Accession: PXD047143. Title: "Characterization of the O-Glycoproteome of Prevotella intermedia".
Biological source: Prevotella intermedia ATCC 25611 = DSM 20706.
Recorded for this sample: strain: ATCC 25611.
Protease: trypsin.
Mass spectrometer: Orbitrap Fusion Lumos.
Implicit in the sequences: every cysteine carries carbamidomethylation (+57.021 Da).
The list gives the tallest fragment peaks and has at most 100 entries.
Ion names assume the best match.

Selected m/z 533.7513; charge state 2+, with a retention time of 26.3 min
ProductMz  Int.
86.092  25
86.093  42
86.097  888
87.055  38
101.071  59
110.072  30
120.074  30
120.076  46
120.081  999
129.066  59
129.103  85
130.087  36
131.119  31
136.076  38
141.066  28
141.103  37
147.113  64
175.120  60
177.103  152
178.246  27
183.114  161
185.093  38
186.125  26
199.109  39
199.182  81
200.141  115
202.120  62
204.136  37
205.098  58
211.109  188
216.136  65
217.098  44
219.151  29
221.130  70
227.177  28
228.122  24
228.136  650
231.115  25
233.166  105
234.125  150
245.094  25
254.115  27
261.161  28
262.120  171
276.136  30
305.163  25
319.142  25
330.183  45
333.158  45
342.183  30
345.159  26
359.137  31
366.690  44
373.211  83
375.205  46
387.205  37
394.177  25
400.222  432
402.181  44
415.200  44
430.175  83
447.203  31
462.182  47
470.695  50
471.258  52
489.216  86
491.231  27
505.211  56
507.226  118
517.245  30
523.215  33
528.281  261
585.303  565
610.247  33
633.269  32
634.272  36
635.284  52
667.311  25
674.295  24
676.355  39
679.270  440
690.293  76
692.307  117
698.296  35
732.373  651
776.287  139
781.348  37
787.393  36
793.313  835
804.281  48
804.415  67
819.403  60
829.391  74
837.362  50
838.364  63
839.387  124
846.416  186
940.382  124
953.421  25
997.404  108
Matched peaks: {"imm(F)": 120.081, "imm(L/I)": 86.097, "b2": 228.136, "b2-NH3": 211.109, "internal FGG": 262.120, "y4": 507.226, "y7": 692.307, "a2": 200.141, "y4-H2O": 489.216, "y1-H2O": 129.103, "y1": 147.113, "y6": 635.284, "b3": 375.205, "internal FGGA": 333.158, "b4-NH3": 415.200, "imm(N)": 87.055, "y1-NH3": 130.087, "y3": 394.177, "internal NFG": 319.142, "y9": 953.421, "y7-H2O": 674.295}
Candidate sequences:
#1 INFGGAP[+15.9949]SCK (prob. 75%)